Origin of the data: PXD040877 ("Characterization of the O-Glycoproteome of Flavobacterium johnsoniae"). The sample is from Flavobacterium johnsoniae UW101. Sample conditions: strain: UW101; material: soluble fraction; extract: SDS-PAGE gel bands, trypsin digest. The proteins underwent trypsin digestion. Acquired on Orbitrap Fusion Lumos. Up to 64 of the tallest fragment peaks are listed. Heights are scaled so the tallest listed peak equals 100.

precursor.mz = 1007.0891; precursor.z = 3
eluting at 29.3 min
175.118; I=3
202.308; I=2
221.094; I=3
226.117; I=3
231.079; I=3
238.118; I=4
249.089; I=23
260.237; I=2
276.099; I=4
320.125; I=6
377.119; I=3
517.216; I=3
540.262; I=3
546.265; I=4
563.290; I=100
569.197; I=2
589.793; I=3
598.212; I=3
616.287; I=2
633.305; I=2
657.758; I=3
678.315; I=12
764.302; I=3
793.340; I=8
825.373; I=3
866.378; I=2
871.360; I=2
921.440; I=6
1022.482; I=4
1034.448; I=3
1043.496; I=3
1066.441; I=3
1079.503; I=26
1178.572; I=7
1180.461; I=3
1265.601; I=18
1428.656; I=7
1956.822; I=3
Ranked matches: {"M[Oxidation]TAYDKYM[Oxidation]YDNYYSVGTKDDPYAGR": "almost certain"}
PTMs: oxidation on M1 and oxidation on M8
Calculated mass: 3018.2688 Da
Error: -7.7 ppm
Bonds covered: 13 of 24
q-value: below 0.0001
Organism: Flavobacterium johnsoniae
Observed mass: 3018.245 Da
Residues the ladder does not order: M1-T2, Y4-D5, K6-Y12, P21-G24
Annotation: 175.118 is y1+, 221.094 is a2+, 231.079 is b2-H2O+, 249.089 is b2+, 320.125 is b3+, 540.262 is y10++, 546.265 is y5-NH3+, 563.290 is y5+, 589.793 is y11++, 598.212 is b5+, 633.305 is y12++, 678.315 is y6+, 793.340 is y7+, 825.373 is b7-CH4SO+, 871.360 is b7-H2O+, 921.440 is y8+, 1022.482 is y9+, 1079.503 is y10+, 1178.572 is y11+, 1265.601 is y12+, 1428.656 is y13+